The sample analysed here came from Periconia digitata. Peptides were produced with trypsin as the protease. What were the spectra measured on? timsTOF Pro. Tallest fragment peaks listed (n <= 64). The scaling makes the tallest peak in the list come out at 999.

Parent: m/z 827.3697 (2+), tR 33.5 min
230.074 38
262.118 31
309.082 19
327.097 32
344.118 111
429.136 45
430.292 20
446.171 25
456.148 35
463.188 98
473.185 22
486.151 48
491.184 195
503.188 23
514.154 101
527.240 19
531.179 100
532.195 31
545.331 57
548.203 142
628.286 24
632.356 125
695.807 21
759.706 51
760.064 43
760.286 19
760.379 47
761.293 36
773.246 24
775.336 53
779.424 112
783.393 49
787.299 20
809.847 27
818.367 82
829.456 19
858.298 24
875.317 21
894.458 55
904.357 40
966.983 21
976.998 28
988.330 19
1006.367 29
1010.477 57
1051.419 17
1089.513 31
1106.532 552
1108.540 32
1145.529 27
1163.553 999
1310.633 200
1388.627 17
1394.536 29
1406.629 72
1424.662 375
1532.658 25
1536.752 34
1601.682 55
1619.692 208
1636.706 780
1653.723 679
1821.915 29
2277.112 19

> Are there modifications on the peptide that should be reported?
None.

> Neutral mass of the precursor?
1652.725 Da, which is the difference m/z − 1.00728 multiplied by 2.

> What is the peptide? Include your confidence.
{"DNNFGPDDFSDAVIK": 0.99}

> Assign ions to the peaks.
230.074	b2
262.118	internal NF
327.097	b3-NH3
344.118	b3
430.292	y4
463.188	a4
473.185	b4-H2O
491.184	b4
531.179	b5-NH3
545.331	y5
548.203	b5
632.356	y6
760.286	b7
779.424	y7
818.367	p-H2O^2+
858.298	b8-NH3
875.317	b8
894.458	y8
1089.513	y10-NH3
1106.532	y10
1145.529	y11-H2O
1163.553	y11
1310.633	y12
1394.536	b13
1406.629	y13-H2O
1424.662	y13
1653.723	p

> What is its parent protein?
RNB domain-containing protein (PDIGIT_LOCUS819, A0A9W4U3Q2), residues 726 to 740.